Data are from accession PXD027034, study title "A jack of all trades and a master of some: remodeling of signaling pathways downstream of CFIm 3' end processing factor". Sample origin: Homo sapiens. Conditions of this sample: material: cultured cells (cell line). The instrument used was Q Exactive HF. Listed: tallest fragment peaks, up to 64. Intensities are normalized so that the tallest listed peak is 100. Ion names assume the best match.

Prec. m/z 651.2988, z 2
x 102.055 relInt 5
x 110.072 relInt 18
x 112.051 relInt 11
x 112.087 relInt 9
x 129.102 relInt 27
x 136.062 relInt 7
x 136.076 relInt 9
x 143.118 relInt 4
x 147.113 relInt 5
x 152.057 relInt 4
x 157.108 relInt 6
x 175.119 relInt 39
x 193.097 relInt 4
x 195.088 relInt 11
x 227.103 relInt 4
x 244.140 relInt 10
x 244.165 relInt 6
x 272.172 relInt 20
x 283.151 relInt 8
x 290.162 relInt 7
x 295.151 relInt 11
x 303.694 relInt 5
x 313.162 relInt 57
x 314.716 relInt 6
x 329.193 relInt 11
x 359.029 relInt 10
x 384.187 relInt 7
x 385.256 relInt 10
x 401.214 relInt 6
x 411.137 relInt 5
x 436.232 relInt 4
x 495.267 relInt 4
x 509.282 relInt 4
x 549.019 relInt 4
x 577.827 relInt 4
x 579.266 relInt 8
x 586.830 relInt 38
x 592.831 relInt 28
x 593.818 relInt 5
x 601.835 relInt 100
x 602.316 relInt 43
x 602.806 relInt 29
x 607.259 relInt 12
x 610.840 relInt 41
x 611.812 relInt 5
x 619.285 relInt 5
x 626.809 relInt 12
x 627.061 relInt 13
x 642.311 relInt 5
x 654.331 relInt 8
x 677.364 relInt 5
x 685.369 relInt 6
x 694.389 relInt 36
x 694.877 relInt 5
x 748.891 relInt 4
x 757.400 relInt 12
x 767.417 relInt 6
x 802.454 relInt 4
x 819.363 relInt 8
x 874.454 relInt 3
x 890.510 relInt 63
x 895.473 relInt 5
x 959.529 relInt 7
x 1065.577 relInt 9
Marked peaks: 890.510 b9-98, 313.162 b3-17, 602.316 p-98(2+), 694.389 b7, 129.102 y1-18, 384.187 b4-17, 290.162 b6-18(2+), 401.214 b4, 677.364 b7-17, 147.113 y1, 642.311 p-18(2+), 874.454 y8-98
Putative IDs:
  NKSAPVPT[+79.9663]IS[+79.9663]K	0.80
  NKS[+79.9663]APVPTIS[+79.9663]K	0.05
The site of the modification is ambiguous.
Observed mass: 1300.583 Da